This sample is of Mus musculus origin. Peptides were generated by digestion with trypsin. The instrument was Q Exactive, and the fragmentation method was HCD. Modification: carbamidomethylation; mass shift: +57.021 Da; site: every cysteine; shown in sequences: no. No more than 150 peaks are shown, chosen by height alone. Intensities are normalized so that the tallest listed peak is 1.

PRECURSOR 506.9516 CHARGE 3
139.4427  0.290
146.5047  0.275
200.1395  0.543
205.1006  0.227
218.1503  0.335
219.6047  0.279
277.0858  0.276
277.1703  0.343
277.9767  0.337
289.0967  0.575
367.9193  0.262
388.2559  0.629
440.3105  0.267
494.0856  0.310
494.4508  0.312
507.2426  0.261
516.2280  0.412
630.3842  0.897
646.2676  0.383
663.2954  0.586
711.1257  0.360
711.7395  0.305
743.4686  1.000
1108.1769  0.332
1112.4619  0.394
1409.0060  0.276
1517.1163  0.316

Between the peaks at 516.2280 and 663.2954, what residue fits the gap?
The observed gap, 147.0674, agrees with the residue mass of phenylalanine (F), 147.0684.

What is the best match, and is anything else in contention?
NICQFLIEIGLAK
ID confidence: 0.99

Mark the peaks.
200.1395 = a2+, 218.1503 = y2+, 289.0967 = int. CQ, 388.2559 = y4+, 516.2280 = b4+, 630.3842 = y6+, 646.2676 = b5-NH3+, 663.2954 = b5+, 743.4686 = y7+

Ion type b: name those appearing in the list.
b4 and b5.

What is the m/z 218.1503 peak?
Peak m/z 218.1503 -> y2+: the last 2 residues (AK), charge 1+.